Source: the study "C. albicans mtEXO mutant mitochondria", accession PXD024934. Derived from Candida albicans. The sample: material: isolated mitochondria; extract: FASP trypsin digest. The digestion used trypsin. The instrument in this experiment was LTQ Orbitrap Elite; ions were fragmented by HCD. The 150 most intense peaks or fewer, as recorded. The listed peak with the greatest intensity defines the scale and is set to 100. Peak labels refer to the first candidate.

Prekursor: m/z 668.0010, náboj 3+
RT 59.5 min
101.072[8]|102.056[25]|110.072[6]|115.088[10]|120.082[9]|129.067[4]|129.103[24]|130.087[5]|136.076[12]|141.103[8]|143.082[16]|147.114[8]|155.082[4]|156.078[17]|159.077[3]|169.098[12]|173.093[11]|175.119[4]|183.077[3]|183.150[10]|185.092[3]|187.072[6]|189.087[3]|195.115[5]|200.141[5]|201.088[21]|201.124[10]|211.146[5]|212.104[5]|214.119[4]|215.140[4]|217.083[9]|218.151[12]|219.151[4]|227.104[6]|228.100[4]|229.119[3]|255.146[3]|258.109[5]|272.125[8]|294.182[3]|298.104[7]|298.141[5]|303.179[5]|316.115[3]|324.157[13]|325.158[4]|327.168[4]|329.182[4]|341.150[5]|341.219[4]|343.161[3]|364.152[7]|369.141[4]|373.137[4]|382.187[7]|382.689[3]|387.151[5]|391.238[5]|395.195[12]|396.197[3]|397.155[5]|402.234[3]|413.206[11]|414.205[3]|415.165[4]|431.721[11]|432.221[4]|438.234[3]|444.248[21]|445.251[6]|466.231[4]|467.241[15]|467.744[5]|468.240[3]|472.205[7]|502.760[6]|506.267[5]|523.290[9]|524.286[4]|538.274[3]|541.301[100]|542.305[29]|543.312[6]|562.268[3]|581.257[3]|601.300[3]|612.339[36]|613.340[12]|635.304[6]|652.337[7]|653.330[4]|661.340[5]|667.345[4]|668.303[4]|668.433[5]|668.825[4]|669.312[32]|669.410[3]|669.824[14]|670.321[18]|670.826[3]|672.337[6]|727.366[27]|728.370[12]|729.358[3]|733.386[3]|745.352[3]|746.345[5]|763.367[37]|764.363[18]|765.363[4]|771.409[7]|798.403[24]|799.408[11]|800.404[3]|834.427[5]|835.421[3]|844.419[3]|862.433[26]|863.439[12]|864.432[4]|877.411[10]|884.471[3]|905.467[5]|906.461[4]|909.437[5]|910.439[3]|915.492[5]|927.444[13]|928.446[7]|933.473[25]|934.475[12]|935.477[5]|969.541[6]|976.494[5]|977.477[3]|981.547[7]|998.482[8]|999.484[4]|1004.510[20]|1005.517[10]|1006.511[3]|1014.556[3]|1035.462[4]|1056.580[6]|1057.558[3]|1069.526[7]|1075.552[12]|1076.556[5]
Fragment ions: 147.114 y1 +K, 218.151 y2 +A, 444.248 y4 +PE, 541.301 y5 +P, 612.339 y6 +A, 727.366 y7 +D, 798.403 y8 +A, 927.444 y9 +E, 998.482 y10 +A, 1069.526 y11 +A, 391.238 b3 +KYV, 506.267 b4 +D, 635.304 b5 +E, 763.367 b6 +Q, 382.187 b6++, 862.433 b7 +V, 431.721 b7++, 933.473 b8 +A, 467.241 b8++, 1004.510 b9 +A, 502.760 b9++, 1075.552 b10 +A, 538.274 b10++, 129.103 y1-H2O, 130.087 y1-NH3, 200.141 y2-H2O, 201.124 y2-NH3, 329.182 y3-H2O, 523.290 y5-H2O, 909.437 y9-H2O, 562.268 y12-NH3++, 745.352 b6-H2O, 746.345 b6-NH3, 844.419 b7-H2O, 115.088 AA-CO internal, 141.103 AP-CO internal, 143.082 AA internal, 159.077 AD-CO internal, 169.098 AP internal, 173.093 AE-CO internal, 183.077 AE-H2O internal, 187.072 AD internal, 195.115 PP internal, 201.088 AE internal, 214.119 AAA internal, 227.104 PE internal, 258.109 EQ internal, 272.125 AAE internal, 298.104 EAD-H2O internal, 298.141 PEA internal, 316.115 EAD internal, 324.157 PPE internal, 343.161 AAAE internal, 373.137 DEQ internal, 387.151 AEAD internal, 395.195 APPE internal, 472.205 VDEQ internal, 101.072 immonium Q, 102.056 immonium E, 136.076 immonium Y, 325.158 PPE internal M+1, 382.689 b6++ M+1, 396.197 APPE internal M+1, 432.221 b7++ M+1, 445.251 y4 M+1, 467.744 b8++ M+1, 542.305 y5 M+1, 543.312 y5 M+2, 613.340 y6 M+1, 728.370 y7 M+1, 799.408 y8 M+1, 800.404 y8 M+2, 863.439 b7 M+1, 910.439 y9-H2O M+1, 928.446 y9 M+1, 934.475 b8 M+1, 935.477 b8 M+2, 999.484 y10 M+1, 1005.517 b9 M+1, 1076.556 b10 M+1
Top candidate: KYVDEQVAAAEADAPPEAK
Conf.: very high, 99%
Alternative assignments: none
Modified residues: none
Precursor mass error: +6.0 ppm
Matched intensity: 69%
Bonds covered: 15 of 18
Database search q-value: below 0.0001
Protein's organism: Candida albicans